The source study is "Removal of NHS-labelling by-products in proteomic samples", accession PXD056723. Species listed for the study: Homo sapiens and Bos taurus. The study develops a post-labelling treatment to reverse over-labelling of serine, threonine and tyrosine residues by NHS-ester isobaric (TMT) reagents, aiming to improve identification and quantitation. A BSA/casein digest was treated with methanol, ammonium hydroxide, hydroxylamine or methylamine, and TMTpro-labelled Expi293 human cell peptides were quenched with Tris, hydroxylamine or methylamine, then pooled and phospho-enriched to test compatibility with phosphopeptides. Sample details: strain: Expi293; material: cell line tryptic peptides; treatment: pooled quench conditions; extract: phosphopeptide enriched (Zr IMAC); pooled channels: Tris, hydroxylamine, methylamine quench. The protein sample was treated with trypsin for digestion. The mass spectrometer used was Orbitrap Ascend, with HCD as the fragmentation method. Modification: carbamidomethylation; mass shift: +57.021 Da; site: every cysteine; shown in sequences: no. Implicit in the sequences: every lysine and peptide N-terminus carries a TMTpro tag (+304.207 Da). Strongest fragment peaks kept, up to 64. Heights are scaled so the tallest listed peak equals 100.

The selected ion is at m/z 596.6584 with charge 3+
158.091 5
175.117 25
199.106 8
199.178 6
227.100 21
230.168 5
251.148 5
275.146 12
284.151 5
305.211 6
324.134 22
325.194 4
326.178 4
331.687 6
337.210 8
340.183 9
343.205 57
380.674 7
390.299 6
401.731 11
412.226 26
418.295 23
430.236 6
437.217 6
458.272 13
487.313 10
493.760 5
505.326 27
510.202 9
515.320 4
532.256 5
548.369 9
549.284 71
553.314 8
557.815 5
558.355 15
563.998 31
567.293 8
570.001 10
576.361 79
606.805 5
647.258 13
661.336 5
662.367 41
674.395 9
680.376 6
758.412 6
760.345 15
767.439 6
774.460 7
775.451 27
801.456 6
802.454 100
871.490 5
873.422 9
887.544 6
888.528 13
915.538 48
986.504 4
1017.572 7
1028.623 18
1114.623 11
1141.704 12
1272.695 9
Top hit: ISAPELLLHS(ph)PAR [near certain, 99%]
Modifications: phosphorylation on S10
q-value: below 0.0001
Organism: Homo sapiens
Measured neutral mass: 1786.953 Da
Order not shown by the fragments: P4-E5, P11-A12
Assignments: 158.091 = y1-NH3, 175.117 = y1, 199.106 = int. PE-CO, 227.100 = int. PE, 251.148 = int. LH, 275.146 = y5-H3PO4^2, 305.211 = whole tag, 324.134 = y5^2, 325.194 = y3-H2O, 326.178 = y3-NH3, 331.687 = y6-H3PO4^2, 340.183 = int. PEL, 343.205 = y3, 380.674 = y6^2, 390.299 = a1, 412.226 = y4-H3PO4, 418.295 = b1, 437.217 = y7^2, 487.313 = b2-H2O, 493.760 = y8^2, 505.326 = b2, 510.202 = y4, 548.369 = a3, 549.284 = y5-H3PO4, 557.815 = y10-H3PO4^2, 558.355 = b3-H2O, 563.998 = precursor-H3PO4^3, 576.361 = b3, 606.805 = y10^2, 647.258 = y5, 662.367 = y6-H3PO4, 674.395 = b10-H3PO4^2, 760.345 = y6, 774.460 = a5, 775.451 = y7-H3PO4, 802.454 = b5, 873.422 = y7, 887.544 = a6, 888.528 = y8-H3PO4, 915.538 = b6, 986.504 = y8, 1017.572 = y9-H3PO4, 1028.623 = b7, 1114.623 = y10-H3PO4, 1141.704 = b8, 1272.695 = y12-H3PO4